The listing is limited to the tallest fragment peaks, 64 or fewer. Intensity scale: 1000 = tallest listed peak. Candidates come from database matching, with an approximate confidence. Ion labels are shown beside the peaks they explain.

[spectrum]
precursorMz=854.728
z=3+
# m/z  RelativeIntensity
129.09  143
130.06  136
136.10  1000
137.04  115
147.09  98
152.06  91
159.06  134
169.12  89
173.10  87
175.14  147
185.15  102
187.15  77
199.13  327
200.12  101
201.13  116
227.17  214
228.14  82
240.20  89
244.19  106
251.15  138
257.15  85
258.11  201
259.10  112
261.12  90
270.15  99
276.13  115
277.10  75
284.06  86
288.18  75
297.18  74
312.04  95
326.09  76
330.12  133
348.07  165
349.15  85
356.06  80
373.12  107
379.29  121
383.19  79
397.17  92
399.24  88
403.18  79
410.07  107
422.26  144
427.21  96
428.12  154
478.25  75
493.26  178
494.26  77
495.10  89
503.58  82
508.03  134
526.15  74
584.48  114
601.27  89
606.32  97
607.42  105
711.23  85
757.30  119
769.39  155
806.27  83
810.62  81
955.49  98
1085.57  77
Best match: no confident match
Neutral mass: 2561.162 Da

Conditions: Sampled organism(s): Mus musculus. The measurements were made on Orbitrap Fusion Lumos. The fragment scans are low resolution (about ±0.5 m/z).